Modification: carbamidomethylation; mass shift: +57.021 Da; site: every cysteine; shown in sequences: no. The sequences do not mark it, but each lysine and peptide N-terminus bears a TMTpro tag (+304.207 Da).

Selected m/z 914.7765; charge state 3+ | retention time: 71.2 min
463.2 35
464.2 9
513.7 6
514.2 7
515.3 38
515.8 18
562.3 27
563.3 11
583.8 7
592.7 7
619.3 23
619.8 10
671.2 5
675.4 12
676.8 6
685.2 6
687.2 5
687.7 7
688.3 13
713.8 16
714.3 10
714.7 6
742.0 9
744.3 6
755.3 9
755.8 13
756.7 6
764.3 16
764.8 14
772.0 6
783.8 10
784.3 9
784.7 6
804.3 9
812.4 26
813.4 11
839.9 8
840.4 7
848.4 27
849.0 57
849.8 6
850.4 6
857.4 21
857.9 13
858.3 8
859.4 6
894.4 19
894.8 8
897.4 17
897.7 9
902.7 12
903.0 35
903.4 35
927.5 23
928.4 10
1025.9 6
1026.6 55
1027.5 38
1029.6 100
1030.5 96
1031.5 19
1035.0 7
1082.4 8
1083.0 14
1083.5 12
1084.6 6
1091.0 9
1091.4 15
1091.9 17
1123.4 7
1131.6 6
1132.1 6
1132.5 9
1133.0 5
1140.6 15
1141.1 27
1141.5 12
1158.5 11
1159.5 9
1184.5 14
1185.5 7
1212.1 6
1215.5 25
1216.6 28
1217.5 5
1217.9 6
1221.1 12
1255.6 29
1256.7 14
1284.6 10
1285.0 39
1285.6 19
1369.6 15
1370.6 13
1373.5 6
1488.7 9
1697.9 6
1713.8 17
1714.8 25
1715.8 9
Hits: {"FCTVDVGTANGTGEPQEIVCGAR": "99%"}
Modified residues: only the fixed ones
Elemental formula: C108[13C]7H185N31[15N]2O40S2
Calculated monoisotopic mass: 2741.3074 Da
Precursor mass error: +0.1 ppm
Protein match: Phenylalanine--tRNA ligase beta subunit (pheT, A0A291Q3X9)
Residues: 68-90
Protein's organism: Streptomyces formicae
Neutral mass: 2741.308 Da
Peak labels: y4+ 463.2; y4+ iso1 464.2; y9++ 515.3; y5+ 562.3; y5+ iso1 563.3; y6+ 675.4; y13++ 687.2; b11++ 713.8; y14++ 744.3; b12++ 764.3; b13-H2O++ 783.8; y7+ 804.3; b4+ 812.4; b4+ iso1 813.4; b14-H2O++ 848.4; b14++ 857.4; b5+ 927.5; b5+ iso1 928.4; b6+ 1026.6; b6+ iso1 1027.5; y9+ 1029.6; b7+ 1083.5; b7+ iso1 1084.6; b18++ 1091.0; b19-H2O++ 1131.6; b19++ or y10-H2O+ 1140.6; y10+ 1158.5; y10+ iso1 1159.5; b8+ 1184.5; b8+ iso1 1185.5; y11+ 1215.5; b9+ 1255.6; b9+ iso1 1256.7; b22++ 1285.0; b10+ 1369.6; b10+ iso1 1370.6; b14+ 1713.8

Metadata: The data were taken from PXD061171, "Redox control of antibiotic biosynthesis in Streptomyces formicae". Derived from Streptomyces formicae. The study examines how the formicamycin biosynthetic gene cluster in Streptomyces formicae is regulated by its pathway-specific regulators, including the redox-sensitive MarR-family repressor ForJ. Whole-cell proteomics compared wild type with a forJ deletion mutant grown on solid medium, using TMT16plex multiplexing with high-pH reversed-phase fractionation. Experimental condition: material: whole-cell biomass; medium: SFM agar; time: 5 days growth. The proteins had been digested by trypsin. Precursors were fragmented using CID; instrument: Orbitrap Eclipse. Low-resolution MS/MS; allow 0.5 m/z on fragment masses.